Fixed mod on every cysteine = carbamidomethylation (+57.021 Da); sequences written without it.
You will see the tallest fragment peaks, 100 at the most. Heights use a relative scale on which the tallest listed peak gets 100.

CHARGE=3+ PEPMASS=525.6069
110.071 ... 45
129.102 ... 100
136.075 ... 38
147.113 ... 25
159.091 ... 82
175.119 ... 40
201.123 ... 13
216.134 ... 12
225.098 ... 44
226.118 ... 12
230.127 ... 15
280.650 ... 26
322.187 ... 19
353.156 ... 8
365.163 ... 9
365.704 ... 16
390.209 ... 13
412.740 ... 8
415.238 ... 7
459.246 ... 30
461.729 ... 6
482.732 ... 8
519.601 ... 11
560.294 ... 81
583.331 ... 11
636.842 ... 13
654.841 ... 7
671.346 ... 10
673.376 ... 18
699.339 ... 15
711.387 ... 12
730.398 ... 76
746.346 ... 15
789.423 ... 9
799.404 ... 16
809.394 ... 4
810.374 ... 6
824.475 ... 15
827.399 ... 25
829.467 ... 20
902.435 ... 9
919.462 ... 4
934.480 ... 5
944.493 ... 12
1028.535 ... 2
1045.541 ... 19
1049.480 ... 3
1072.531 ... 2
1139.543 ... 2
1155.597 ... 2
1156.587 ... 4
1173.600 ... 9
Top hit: WSKQTDVGITHFR
Confidence: high
Close rivals: none close
Modified residues: none
Precursor error: -0.8 ppm
Share of listed intensity explained: 59%
Protein: Pre-mRNA-processing-splicing factor 8 (PRPF8, Q6P2Q9)
Residues whose order the peaks leave open: W1-K3
Labelled peaks: y1 = 175.119 | y2 = 322.187 | y3 = 459.246 | y3^2 = 230.127 | y4 = 560.294 | y4^2 = 280.650 | y5 = 673.376 | y6 = 730.398 | y6^2 = 365.704 | y7 = 829.467 | y7^2 = 415.238 | y8 = 944.493 | y9 = 1045.541 | y10 = 1173.600 | b6 = 746.346 | b8 = 902.435 | y10-H2O = 1155.597 | b6-NH3^2 = 365.163 | b7-H2O = 827.399 | prec-H2O^3 = 519.601 | int SK = 216.134 | H immonium = 110.071 | W immonium = 159.091

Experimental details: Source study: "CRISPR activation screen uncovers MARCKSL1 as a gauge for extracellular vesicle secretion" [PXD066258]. Origin (species): Homo sapiens. The study asks how cells balance plasma membrane budding and late endosome fusion in extracellular vesicle release, following up a CRISPRa screen that identified MARCKSL1 as a regulator of CD63 surface display. These runs are gel bands from TurboID proximity biotinylation pull-downs used to find MARCKSL1 interaction partners in human cells. Digest: trypsin. Fragmentation used: HCD.